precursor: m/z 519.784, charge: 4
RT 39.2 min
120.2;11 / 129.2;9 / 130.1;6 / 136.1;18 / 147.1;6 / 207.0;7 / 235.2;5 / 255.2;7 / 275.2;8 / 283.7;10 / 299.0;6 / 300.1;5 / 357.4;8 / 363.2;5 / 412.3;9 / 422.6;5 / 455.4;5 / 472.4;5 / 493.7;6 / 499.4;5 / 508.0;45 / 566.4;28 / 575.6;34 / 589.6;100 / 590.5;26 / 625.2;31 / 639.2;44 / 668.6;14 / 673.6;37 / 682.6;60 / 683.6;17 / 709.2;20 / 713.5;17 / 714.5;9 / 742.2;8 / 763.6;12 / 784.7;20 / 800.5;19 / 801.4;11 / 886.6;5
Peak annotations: 147.1 is y1, 275.2 is y3, 412.3 is y4, 255.2 is y5 2+, 566.4 is y6, 283.7 is y6 2+, 713.5 is y7, 357.4 is y7 2+, 800.5 is y8, 472.4 is b8 2+, 508.0 is b9 2+, 589.6 is b10 2+, 639.2 is b11 2+, 682.6 is b12 2+, 455.4 is b12 3+, 784.7 is b14 2+, 625.2 is b17 3+, 673.6 is b12-H2O 2+, 129.2 is a1 or y1-H2O, 120.2 is imm(F), 136.1 is imm(Y), 714.5 is y7 isotope, 801.4 is y8 isotope
Proposed peptide: RFVEVGRVAYVSFGPHAGK
Confidence in the match: 0.99
Modifications: none
Elemental formula: C96H146N28O24
Calculated monoisotopic mass: 2075.1065 Da
Matched intensity: 74%
Bonds covered: 11 of 18
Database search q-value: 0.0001
Protein's organism: Homo sapiens
Observed mass: 2075.107 Da
Order taken from the database: R1-V8

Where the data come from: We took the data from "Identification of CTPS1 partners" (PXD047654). Sample species: Homo sapiens. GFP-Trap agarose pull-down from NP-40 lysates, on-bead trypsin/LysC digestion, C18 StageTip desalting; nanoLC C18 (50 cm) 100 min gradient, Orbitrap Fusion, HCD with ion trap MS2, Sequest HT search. Sample details: strain: HEK293T; material: cells; extract: GFP-Trap immunoprecipitate, on-bead tryptic digest. The protein sample was treated with trypsin for digestion. MS instrument: Orbitrap Fusion | fragmentation: HCD. The fragment scans are low resolution (about ±0.5 m/z).